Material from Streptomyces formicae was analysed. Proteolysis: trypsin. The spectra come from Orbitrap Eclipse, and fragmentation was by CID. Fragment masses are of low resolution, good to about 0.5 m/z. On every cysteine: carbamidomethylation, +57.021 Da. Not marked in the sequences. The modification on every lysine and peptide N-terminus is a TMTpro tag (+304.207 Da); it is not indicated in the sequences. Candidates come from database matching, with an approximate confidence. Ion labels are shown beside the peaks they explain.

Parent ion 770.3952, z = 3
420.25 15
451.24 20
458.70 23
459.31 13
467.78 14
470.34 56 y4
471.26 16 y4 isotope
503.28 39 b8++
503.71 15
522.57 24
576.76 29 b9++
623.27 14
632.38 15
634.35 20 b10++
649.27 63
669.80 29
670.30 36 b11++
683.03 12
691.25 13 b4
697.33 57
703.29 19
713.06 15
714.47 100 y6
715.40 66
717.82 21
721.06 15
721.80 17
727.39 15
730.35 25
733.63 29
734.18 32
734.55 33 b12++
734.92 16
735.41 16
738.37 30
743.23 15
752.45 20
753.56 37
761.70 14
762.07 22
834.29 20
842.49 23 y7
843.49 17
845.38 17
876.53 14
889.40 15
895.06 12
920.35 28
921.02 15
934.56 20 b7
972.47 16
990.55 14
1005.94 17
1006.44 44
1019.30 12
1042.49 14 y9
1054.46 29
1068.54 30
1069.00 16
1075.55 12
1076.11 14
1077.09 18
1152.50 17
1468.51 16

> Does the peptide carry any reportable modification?
The answer is no.

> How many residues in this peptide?
Residue count: 19.

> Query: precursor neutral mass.
The calculation (m/z − 1.00728) × 3 returns 2308.164 Da.

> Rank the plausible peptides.
EGAEATAAFDAEQPFPVVR 0.99

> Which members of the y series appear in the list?
y4, y6, y7 and y9.

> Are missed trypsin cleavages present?
Count: 0.